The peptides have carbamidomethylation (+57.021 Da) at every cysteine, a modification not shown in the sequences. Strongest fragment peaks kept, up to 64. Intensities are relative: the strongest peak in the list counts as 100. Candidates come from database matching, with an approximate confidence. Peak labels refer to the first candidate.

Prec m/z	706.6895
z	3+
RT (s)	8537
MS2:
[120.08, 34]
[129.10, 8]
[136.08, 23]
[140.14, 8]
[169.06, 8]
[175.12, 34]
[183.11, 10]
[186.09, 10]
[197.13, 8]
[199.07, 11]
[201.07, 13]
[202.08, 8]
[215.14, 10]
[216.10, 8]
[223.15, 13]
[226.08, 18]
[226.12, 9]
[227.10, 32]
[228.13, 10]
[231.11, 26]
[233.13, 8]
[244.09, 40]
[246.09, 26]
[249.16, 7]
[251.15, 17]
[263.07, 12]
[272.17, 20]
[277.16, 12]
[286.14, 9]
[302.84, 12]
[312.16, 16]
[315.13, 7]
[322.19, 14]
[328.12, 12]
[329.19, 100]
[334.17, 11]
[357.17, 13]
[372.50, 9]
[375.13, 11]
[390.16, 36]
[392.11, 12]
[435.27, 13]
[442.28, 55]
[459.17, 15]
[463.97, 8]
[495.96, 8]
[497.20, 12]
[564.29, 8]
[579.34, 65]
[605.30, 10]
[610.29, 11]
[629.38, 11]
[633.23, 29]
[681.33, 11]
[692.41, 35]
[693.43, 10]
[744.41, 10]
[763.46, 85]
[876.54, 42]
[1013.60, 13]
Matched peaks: 329.19 y3, 763.46 y7, 579.34 y5, 442.28 y4, 876.54 y8, 244.09 NE internal, 692.41 y6, 175.12 y1, 120.08 imm. F, 633.23 b5, 246.09 MN internal, 231.11 a2, 226.08 NE-H2O internal, 251.15 HI internal, 312.16 y3-NH3, 322.19 HIA internal, 435.27 HIAI internal, 223.15 HI-CO internal, 1013.60 y9, 357.17 NEL internal, 375.13 MNE internal, 228.13 LN internal, 216.10 NE-CO internal
Candidate: [Gln->pyro-Glu]-QFMNELNSGTHIAIHLPGR
Confidence in the match: very high
Competing matches: none
Precursor error: -0.5 ppm; Cleavages seen: 9 of 18; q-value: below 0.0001; Species: Proteus mirabilis

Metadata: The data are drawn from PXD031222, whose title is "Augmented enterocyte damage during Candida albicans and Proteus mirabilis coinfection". The study's record names Candida albicans and Proteus mirabilis HI4320. Peptides were generated by digestion with trypsin. Measurements were performed with Q Exactive HF as the instrument.